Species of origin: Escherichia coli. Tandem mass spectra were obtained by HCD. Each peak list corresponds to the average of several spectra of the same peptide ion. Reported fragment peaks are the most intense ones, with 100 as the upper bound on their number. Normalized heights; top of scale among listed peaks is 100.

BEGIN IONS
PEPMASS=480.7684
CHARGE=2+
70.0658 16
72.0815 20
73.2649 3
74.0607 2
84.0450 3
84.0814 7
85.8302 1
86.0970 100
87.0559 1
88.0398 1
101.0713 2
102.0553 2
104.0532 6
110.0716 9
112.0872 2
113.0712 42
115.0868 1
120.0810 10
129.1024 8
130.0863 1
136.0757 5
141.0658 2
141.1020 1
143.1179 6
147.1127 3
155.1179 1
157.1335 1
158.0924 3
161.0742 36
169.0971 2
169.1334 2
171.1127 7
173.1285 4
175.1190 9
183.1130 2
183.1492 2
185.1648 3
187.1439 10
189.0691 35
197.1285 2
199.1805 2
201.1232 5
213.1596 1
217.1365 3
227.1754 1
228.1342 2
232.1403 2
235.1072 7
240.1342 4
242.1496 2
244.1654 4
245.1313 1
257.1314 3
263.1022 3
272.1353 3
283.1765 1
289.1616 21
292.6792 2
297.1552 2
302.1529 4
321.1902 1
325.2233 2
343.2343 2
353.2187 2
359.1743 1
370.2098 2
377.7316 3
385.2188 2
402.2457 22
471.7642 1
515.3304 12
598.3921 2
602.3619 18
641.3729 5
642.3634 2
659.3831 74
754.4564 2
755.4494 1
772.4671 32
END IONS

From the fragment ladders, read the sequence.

Given a precursor m/z of 480.7684 and a charge of 2+, the neutral mass equals 959.522 Da.

With water plus a proton (19.018) as the starting point, the y ladder from the C-terminus reads:
y1 175.1190: +156.1012 = R
y2 232.1403: +57.0213 = G
y3 289.1616: +57.0213 = G
y4 402.2457: +113.0841 = L/I
y5 515.3304: +113.0847 = L/I
y6 602.3619: +87.0315 = S
y7 659.3831: +57.0212 = G
y8 772.4671: +113.0840 = L/I
MH+ exceeds the last y ion by 188.06, corresponding to perhaps G + M, or S + T (order unknown)

For the b series, read from the N-terminus and start from a proton (1.007):
b2 189.0691: +188.0618 = perhaps G + M, or S + T (order unknown)
b3 302.1529: +113.0838 = L/I
b4 359.1743: +57.0214 = G

Combined: [188.0618 Da]LGSLLGGR. These steps give only the mass of each gap. L stands for leucine or isoleucine, which have the same mass.

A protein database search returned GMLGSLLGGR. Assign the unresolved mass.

GM accounts for the 188.0618 gap (calc. 188.062).
Peptide mass: 959.522 Da (calculated).

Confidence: near certain
Marked peaks: y1 = 175.1190, y2 = 232.1403, y3 = 289.1616, y4 = 402.2457, y5 = 515.3304, y6 = 602.3619, y7 = 659.3831, y8 = 772.4671, b2 = 189.0691, b3 = 302.1529, b4 = 359.1743, y1-17 = 158.0924, y3-17 = 272.1353, y4-17 = 385.2188, y6-18^2+ = 292.6792, y7-18 = 641.3729, y7-18^2+ = 321.1902, y8-18 = 754.4564, y8-18^2+ = 377.7316, a2 = 161.0742, prec-18^2+ = 471.7642, internal-LG-28 = 143.1179, internal-LG = 171.1127, internal-SL-28 = 173.1285, internal-SL-18 = 183.1130, internal-LL-28 = 199.1805, internal-SL = 201.1232, internal-ML-28 = 217.1365, internal-LL = 227.1754, internal-LGG = 228.1342, internal-ML = 245.1313, Imm-L/I = 86.0970, Imm-M = 104.0532, Imm-R-17 = 112.0872, y8-18 iso1 = 755.4494